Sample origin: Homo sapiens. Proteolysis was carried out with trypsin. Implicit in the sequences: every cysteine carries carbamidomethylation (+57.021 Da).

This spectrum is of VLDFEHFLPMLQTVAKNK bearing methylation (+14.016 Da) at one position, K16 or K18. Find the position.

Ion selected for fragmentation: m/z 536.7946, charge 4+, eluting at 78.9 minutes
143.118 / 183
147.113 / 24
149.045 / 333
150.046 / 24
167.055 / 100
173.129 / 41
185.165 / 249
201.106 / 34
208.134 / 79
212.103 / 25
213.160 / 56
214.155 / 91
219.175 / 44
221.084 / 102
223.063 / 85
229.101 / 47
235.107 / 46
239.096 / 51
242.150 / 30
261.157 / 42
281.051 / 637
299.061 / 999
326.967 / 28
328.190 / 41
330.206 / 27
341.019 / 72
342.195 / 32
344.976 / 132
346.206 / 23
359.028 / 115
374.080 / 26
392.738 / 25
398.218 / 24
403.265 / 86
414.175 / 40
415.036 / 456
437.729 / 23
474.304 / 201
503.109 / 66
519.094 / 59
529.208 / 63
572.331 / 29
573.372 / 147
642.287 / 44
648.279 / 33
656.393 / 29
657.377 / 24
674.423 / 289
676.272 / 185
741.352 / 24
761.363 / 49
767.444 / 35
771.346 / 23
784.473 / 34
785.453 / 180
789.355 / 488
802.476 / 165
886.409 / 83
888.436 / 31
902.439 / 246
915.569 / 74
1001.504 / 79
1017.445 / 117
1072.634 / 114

Site: K16. Peptide: VLDFEHFLPMLQTVAK[+14.0157]NK. There is a fit between y1 at 147.113 and y2 at 261.157 and K16, and none between y1 at 147.113 and y2 at 261.157 and K18.

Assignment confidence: 90%
Labelled peaks:
* 147.113 = y1
* 185.165 = a2
* 213.160 = b2
* 261.157 = y2
* 328.190 = b3
* 392.738 = y7-H2O^2+
* 398.218 = internal HFL
* 403.265 = y3
* 414.175 = internal FEH
* 474.304 = y4
* 529.208 = internal DFEH
* 572.331 = y10^2+
* 573.372 = y5
* 674.423 = y6
* 741.352 = b6
* 784.473 = y7-H2O
* 785.453 = y7-NH3
* 802.476 = y7
* 888.436 = b7
* 915.569 = y8
* 1001.504 = b8